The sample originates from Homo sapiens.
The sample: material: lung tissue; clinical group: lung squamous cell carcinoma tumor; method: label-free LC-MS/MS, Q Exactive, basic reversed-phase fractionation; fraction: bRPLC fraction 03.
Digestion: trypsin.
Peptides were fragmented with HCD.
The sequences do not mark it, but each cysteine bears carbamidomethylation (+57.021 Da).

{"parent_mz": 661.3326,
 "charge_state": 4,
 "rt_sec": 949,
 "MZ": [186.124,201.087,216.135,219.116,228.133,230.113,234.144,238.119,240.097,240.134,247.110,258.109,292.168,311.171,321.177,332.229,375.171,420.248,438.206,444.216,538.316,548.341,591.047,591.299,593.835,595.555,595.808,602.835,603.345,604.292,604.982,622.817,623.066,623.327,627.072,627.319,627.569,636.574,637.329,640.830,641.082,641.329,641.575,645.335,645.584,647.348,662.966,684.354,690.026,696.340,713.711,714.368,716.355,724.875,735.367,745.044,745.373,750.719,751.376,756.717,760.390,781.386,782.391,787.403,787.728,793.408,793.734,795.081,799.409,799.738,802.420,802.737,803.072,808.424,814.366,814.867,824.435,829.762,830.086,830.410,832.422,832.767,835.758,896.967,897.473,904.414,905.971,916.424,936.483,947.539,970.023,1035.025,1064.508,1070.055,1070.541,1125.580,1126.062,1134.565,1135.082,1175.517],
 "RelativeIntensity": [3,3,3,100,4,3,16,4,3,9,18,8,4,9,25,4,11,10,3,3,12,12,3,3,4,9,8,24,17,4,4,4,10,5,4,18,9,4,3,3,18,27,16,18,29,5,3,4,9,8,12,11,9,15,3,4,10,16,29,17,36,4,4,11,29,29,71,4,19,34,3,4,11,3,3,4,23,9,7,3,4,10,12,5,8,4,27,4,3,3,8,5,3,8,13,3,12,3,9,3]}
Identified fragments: internal EA 201.09; y_2-H2O 216.14; a_2 219.12; internal VQ 228.13; internal QE-CO 230.11; y_2 234.14; internal QE-H2O 240.10; b_2 247.11; internal QE 258.11; internal KY 292.17; b_3-CH4SO 311.17; y_3 321.18; b_3 375.17; y_4 420.25; y_9++ 538.32; y_5 548.34; y_10-H2O++ 593.84; y_10++ 602.84; prec-CH4SO++++ 645.34; prec-CH4SO++++ 13C 645.58; y_17+++ 690.03; y_18+++ 713.71; y_12-NH3++ 716.36; y_12++ 724.88; y_13-H2O++ 751.38; y_19+++ 756.72; y_13++ 760.39; y_20+++ 799.41; y_20+++ 13C 799.74; b_7-H2O 814.37; y_14++ 824.44; y_21+++ 832.42; y_15-H2O++ 896.97; y_15-NH3++ 897.47; y_15++ 905.97; y_8 947.54; y_16++ 970.02; y_18++ 1070.06; y_19-H2O++ 1125.58; y_19-NH3++ 1126.06; y_19++ 1134.57
Candidates:
1. M(ox)VQEAEKYKAEDEKQRDKVSSK: 99%
PTMs: oxidation on M1
Formula: C110H184N32O41S
Theoretical neutral mass: 2641.3017 Da
Share of listed intensity explained: 54%
Bond coverage: 17 of 21
Order taken from the database: E11-D12, Q15-D17, S21-K22